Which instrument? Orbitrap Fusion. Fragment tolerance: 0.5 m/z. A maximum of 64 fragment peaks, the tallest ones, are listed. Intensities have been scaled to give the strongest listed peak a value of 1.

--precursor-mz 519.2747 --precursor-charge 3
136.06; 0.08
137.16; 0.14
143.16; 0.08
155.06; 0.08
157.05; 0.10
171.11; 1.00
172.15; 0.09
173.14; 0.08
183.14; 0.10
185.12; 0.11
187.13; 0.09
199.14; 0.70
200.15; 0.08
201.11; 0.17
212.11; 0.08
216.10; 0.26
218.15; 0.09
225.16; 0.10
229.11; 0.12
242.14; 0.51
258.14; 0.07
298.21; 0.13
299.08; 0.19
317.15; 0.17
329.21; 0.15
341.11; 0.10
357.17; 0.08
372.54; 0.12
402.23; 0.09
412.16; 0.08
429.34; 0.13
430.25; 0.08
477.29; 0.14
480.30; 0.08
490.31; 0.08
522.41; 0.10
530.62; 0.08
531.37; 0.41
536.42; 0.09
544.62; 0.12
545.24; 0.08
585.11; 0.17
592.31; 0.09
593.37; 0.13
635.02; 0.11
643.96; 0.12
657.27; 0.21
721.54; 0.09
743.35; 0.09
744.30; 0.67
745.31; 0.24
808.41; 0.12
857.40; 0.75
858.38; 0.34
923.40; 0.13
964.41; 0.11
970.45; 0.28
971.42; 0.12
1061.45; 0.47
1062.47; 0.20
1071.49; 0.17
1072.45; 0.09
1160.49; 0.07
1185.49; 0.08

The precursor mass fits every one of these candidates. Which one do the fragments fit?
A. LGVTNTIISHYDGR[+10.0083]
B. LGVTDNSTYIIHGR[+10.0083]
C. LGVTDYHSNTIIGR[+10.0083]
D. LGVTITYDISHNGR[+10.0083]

LGVTNTIISHYDGR[+10.0083], choice A.

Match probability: 99%
Matched peaks: 185.12 is y1; 242.14 is y2; 357.17 is y3; 657.27 is y5; 329.21 is y5++; 744.30 is y6; 857.40 is y7; 429.34 is y7++; 970.45 is y8; 1071.49 is y9; 536.42 is y9++; 1185.49 is y10; 593.37 is y10++; 643.96 is y11++; 171.11 is b2; 143.16 is a2; 136.06 is immonium Y; 745.31 is y6 M+1; 858.38 is y7 M+1; 971.42 is y8 M+1; 1072.45 is y9 M+1